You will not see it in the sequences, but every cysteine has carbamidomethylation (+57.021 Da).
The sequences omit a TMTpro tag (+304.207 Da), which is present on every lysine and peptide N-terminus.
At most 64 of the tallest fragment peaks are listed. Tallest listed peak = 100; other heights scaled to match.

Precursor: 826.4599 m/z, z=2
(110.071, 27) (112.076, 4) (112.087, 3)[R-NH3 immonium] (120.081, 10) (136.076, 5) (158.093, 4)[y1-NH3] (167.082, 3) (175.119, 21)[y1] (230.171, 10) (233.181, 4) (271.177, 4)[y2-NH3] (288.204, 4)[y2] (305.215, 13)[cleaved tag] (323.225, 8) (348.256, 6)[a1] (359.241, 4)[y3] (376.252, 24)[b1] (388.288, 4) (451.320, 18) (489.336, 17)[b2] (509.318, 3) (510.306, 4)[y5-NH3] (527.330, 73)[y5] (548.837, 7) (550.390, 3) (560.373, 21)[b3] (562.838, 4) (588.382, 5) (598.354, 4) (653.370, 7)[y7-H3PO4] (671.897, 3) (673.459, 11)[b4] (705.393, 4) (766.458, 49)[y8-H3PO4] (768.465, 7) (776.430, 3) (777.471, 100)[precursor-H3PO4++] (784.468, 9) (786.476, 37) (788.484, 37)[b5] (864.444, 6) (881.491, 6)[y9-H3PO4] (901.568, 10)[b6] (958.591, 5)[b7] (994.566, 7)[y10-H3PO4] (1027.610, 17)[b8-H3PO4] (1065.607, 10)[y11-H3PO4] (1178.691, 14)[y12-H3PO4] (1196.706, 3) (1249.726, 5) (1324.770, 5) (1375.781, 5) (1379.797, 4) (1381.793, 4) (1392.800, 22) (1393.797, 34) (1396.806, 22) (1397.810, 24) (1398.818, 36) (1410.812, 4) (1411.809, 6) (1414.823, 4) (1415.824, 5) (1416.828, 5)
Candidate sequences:
- ALALDLGS(+79.97)PAALR (confidence 0.99)
Mods: phosphorylation on S8
Intensity explained: 55%
Cleavages seen: 11 of 12
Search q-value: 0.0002
Protein match: Rho guanine nucleotide exchange factor 40 (ARHGEF40, Q8TER5)
Residues: 924-936
Organism: Homo sapiens
Precursor neutral mass: 1650.905 Da

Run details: The analysed material came from Homo sapiens. Sample conditions: strain: HEC-50B; material: cells; time: 12 days culture; extract: phosphopeptides (Fe-NTA enrichment); mixed conditions: wild type and MAPK14 knockout, 2D monolayer and 3D spheroid; fraction: 3. The digest was prepared with trypsin. Fragmentation was carried out by HCD, with Orbitrap Exploris 480 as the instrument.